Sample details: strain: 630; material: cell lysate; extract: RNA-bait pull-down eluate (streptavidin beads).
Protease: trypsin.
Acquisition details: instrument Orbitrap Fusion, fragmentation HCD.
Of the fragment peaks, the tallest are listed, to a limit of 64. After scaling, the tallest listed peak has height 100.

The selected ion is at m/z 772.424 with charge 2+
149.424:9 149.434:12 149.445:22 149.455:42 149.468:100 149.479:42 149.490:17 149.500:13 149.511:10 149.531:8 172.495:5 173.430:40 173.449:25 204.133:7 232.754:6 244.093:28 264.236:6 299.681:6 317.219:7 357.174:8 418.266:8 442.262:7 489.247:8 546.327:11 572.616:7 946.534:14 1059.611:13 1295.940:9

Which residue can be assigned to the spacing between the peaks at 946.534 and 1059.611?
Spacing 113.077 -> leucine or isoleucine (L/I), residue mass 113.084.

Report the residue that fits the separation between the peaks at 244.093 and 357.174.
The separation is 113.081, consistent with leucine or isoleucine (L/I) at residue mass 113.084.

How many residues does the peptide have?
Residues: 15.

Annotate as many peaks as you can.
204.13: y(2) +GK | 317.22: y(3) +L | 418.27: y(4) +T | 546.33: y(5) +Q | 946.53: y(9) | 1059.61: y(10) +L | 244.09: b(3) +GGE | 357.17: b(4) +I

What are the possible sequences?
GGEIQLTDALQTLGK - 90%

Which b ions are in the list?
b3 and b4.

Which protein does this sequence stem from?
UTP--glucose-1-phosphate uridylyltransferase (gtaB, Q183E9), residues 226 to 240.

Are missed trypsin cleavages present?
No missed sites.